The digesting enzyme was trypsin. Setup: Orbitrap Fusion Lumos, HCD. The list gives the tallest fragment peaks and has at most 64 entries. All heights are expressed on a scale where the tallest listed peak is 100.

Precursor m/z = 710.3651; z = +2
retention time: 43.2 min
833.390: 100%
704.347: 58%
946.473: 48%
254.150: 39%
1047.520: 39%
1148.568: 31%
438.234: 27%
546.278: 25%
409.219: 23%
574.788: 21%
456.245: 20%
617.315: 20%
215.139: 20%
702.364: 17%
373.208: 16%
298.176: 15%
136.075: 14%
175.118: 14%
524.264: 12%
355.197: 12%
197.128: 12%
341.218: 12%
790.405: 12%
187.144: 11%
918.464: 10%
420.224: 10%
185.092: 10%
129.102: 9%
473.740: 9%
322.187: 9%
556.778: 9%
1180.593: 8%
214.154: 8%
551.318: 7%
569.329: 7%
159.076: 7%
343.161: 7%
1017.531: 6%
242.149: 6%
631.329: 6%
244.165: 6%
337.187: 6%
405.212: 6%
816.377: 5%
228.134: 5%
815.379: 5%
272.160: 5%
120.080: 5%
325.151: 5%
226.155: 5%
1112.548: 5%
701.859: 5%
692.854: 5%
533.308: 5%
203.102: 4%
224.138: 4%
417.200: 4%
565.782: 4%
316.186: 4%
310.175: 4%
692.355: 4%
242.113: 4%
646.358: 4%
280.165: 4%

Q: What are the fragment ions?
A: y1 at 175.12, y2 at 322.19, y3 at 409.22, y4 at 546.28, y5 at 617.32, y6 at 704.35, y7 at 833.39, y7²⁺ at 417.20, y8 at 946.47, y8²⁺ at 473.74, y9 at 1047.52, y9²⁺ at 524.26, y10 at 1148.57, y10²⁺ at 574.79, y11²⁺ at 631.33, b2 at 159.08, b3 at 272.16, b4 at 373.21, y7-H2O at 815.38, y10-H2O²⁺ at 565.78, b3-H2O at 254.15, b4-H2O at 355.20, b5-H2O at 456.25, b6-H2O at 569.33, a3 at 244.17, internal TT-H2O at 185.09, internal TI-CO at 187.14, internal TI-H2O at 197.13, internal TT at 203.10, internal TI at 215.14, internal TIT-H2O at 298.18, internal TIT at 316.19, immonium F at 120.08, y7-H2O M+1 at 816.38

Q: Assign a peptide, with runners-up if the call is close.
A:
- GTITTIESAHSFR: confident

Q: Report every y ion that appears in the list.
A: y1, y2, y3, y4, y5, y6, y7, y8, y9, y10 and y11.

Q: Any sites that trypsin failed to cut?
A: No site was missed.